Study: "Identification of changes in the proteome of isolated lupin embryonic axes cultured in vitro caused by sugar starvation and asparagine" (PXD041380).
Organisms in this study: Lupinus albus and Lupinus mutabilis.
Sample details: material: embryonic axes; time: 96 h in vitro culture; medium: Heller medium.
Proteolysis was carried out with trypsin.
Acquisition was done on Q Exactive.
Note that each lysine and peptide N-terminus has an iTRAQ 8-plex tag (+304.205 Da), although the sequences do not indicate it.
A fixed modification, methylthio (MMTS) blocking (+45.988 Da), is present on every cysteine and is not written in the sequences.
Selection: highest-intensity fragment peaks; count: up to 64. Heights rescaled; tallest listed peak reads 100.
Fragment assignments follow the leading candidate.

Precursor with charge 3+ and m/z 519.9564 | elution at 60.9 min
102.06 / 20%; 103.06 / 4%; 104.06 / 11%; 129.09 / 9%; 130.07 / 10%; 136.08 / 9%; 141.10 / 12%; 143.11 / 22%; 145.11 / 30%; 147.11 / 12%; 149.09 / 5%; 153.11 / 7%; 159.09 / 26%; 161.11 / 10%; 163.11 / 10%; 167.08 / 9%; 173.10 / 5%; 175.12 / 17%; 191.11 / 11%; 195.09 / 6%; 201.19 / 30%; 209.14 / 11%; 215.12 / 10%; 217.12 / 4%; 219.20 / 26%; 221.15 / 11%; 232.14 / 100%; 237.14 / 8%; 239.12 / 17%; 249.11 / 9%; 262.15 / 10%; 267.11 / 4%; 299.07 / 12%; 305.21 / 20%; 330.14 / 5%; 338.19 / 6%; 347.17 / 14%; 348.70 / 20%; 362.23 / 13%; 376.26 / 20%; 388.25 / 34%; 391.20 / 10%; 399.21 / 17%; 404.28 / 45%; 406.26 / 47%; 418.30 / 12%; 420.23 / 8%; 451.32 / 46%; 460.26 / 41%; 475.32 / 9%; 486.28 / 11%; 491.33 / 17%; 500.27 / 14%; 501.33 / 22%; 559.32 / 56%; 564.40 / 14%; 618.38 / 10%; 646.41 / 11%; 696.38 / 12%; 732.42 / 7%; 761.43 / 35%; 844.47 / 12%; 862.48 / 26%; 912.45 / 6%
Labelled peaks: 175.12 -> y1 +R, 232.14 -> y2 +G, 347.17 -> y3 +D, 460.26 -> y4 +I, 559.32 -> y5 +V, 696.38 -> y6 +H, 348.70 -> y6^2, 399.21 -> y7^2 +T, 912.45 -> y8 +D, 404.28 -> b1 +V, 646.41 -> b3 +LE, 761.43 -> b4 +D, 862.48 -> b5 +T, 500.27 -> b6^2 +H, 330.14 -> y3-NH3, 844.47 -> b5-H2O, 305.21 -> whole tag
Assignment: VLEDTHVIDGR [firm]
Calculated mass: 1556.8465 Da; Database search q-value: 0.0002; Observed mass: 1556.847 Da; Stretches of unproven order: L2-E3